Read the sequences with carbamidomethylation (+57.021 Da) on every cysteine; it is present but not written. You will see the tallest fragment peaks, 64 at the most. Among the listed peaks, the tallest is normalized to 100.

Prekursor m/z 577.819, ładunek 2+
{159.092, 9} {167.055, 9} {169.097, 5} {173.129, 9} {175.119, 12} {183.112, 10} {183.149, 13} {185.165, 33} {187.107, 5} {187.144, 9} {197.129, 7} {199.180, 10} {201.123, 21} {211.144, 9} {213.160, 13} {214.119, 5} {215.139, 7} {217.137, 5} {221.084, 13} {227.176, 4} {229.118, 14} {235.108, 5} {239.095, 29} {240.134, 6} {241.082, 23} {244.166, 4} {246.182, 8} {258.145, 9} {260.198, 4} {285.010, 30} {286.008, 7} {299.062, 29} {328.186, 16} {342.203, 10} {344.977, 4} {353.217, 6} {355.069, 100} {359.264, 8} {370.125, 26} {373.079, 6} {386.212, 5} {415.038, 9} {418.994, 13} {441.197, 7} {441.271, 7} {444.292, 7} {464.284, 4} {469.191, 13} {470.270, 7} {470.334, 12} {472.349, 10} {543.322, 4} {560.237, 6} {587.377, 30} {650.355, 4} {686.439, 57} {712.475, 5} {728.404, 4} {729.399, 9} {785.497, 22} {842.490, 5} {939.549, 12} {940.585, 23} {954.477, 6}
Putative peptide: [Gln->pyro-Glu]-QEEVVDIIVK
P(correct): 99%
Also possible: none in contention
Mods: cyclisation to pyroglutamate on the N-terminus; Formula: C52H87N11O18; From protein: tRNA uridine 5-carboxymethylaminomethyl modification enzyme MnmG (mnmG, O66962)
Peaks accounted for: 241.082 [b2+] | 246.182 [y2+] | 328.186 [int EVV] | 342.203 [int DII] | 359.264 [y3+] | 370.125 [b3+] | 441.197 [a4+] | 441.271 [int VDII] | 469.191 [b4+] | 472.349 [y4+] | 587.377 [y5+] | 686.439 [y6+]

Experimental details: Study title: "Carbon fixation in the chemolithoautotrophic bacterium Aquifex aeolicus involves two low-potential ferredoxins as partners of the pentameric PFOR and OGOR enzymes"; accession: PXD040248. Sampled organism(s): Aquifex aeolicus. Sample details: strain: VF5; material: cells; medium: SME mineral medium with thiosulfate under H2/CO2; time: late exponential phase; extract: total protein extract (5% SDS), S-Trap digestion. Protein cleavage by trypsin. Instrument used: Q Exactive. Fragmentation used: HCD.